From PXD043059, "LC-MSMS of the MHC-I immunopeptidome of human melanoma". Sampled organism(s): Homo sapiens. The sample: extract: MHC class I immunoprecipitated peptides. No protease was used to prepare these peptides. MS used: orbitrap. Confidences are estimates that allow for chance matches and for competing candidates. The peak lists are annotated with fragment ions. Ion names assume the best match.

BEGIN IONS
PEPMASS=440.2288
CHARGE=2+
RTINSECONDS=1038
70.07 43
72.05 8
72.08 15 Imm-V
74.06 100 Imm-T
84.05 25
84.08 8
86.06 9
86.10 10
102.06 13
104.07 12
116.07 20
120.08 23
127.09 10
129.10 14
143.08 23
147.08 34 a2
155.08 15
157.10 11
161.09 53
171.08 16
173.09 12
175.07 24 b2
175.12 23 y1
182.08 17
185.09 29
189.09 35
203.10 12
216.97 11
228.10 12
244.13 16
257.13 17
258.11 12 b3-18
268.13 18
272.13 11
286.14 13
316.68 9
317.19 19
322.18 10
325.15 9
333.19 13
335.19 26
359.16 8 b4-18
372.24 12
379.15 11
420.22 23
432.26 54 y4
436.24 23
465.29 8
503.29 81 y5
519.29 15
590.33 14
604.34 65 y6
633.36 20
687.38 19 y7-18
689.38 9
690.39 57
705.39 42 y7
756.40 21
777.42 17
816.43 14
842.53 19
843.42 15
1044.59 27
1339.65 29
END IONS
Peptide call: SSTTASVAR
Probability correct: 99%
Modifications: none; Monoisotopic mass: 878.4458 Da; Precursor error: -3.1 ppm; Matched intensity: 34%; Bond coverage: 5 of 8; Protein match: Abnormal spindle-like microcephaly-associated protein (ASPM, Q8IZT6); Protein positions: 565-573; Organism: Homo sapiens; Precursor neutral mass: 878.443 Da